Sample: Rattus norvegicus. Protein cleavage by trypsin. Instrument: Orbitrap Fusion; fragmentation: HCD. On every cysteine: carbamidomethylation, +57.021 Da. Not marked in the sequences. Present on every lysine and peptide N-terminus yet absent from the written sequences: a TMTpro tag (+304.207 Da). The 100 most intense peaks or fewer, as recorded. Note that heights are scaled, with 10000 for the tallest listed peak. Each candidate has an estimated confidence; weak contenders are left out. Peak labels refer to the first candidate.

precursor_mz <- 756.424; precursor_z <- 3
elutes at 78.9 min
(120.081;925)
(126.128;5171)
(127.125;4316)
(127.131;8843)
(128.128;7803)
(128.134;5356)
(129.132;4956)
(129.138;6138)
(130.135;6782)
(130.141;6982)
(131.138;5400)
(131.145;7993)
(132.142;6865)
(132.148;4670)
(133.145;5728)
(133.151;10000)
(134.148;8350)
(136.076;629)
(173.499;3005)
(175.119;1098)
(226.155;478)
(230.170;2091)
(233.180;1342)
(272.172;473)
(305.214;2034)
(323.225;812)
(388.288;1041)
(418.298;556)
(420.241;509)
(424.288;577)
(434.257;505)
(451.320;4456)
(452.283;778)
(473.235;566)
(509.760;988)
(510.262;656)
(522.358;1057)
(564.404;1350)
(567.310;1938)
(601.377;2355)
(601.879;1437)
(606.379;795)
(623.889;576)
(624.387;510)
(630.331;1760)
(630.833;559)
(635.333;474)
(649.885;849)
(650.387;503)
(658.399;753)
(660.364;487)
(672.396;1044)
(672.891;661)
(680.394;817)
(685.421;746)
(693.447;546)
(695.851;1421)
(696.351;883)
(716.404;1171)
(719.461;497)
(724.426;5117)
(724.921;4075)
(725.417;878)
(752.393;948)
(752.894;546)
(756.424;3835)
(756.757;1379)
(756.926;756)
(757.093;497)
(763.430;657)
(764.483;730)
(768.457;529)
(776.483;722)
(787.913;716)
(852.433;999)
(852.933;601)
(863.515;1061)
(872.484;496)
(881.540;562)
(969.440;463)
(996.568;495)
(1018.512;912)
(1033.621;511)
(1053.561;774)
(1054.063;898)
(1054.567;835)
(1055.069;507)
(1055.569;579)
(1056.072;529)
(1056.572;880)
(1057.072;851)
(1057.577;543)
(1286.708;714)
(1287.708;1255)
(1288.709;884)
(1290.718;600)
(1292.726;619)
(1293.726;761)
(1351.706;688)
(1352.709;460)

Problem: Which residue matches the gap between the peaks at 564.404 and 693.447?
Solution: Between the peaks lies a gap of 129.043, matching glutamate (E), for which the residue mass is 129.043.

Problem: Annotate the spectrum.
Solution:
y1 +K 451.320
y2 +L 564.404
y3 +E 693.447
y4 +A 764.483
b1 +E 434.257
b6 1018.512
b6 2+ 509.760
b8 2+ +LQ 630.331
b9 2+ +M 695.851
b10 2+ +I 752.393
b11 2+ +A 787.913
b12 2+ +E 852.433
b3-NH3 660.364
precursor 3+ 756.424
cleaved tag 305.214
reporter 126.128
reporter 127.125
reporter 127.131
reporter 128.128
reporter 128.134
reporter 129.132
reporter 129.138
reporter 130.135
reporter 130.141
reporter 131.138
reporter 131.145
reporter 132.142
reporter 132.148
reporter 133.145
reporter 133.151
reporter 134.148
b6 2+ isotope 510.262
b8 2+ isotope 630.833
b9 2+ isotope 696.351
b10 2+ isotope 752.894
precursor 3+ isotope 756.757
precursor 3+ 2nd isotope 757.093
b12 2+ isotope 852.933

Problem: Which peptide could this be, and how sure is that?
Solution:
1. ESRPEDLQMIAELK - 0.99

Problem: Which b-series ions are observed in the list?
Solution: b1, b6, b8, b9, b10, b11 and b12.

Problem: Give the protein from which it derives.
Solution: Family with sequence similarity 184, member A (Fam184a, A0A8I5ZS46), residues 1001 to 1014.

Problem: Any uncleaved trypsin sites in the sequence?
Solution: None present.